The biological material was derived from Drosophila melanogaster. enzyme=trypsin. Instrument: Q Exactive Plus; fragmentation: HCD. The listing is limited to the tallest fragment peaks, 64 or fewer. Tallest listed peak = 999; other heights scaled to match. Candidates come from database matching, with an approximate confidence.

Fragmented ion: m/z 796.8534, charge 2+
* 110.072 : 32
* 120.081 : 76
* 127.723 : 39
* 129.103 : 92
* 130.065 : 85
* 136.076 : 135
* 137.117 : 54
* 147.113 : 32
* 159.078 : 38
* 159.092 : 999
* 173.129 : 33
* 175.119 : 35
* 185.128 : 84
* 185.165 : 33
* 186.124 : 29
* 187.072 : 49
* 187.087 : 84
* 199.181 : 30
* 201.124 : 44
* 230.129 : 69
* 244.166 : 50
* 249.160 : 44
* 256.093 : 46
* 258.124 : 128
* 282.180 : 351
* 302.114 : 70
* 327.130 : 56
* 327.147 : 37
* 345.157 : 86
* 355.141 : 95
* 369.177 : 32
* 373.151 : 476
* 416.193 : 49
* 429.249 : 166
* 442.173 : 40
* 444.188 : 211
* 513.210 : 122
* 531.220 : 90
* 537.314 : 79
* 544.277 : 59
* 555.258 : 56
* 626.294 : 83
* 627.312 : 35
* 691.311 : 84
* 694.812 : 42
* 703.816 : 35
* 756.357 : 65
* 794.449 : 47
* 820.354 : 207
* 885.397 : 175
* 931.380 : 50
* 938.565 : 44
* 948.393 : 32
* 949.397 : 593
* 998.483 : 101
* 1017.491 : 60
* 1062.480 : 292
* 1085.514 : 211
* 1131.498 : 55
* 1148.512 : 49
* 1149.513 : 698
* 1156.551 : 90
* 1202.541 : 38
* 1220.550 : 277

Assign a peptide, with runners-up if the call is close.
ADWASIEEM[Oxidation]DFPR[Label:13C(6)15N(4)] (high)

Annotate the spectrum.
120.08 is imm F, 159.08 is a2, 159.09 is imm W, 173.13 is internal SI-CO, 185.13 is y1, 187.07 is b2, 201.12 is internal SI, 230.13 is internal WA-CO, 258.12 is internal WA, 282.18 is y2, 302.11 is internal DW, 345.16 is a3, 355.14 is b3-H2O, 373.15 is b3, 416.19 is a4, 429.25 is y3, 444.19 is b4, 513.21 is b5-H2O, 531.22 is b5, 544.28 is y4, 626.29 is b6-H2O, 627.31 is y5-CH4SO, 691.31 is y5, 694.81 is y11-H2O^2+, 703.82 is y11^2+, 756.36 is y6-CH4SO, 820.35 is y6, 885.40 is y7-CH4SO, 931.38 is y7-H2O, 949.40 is y7, 998.48 is y8-CH4SO, 1062.48 is y8, 1085.51 is y9-CH4SO, 1131.50 is y9-H2O, 1149.51 is y9, 1156.55 is y10-CH4SO, 1202.54 is y10-H2O, 1220.55 is y10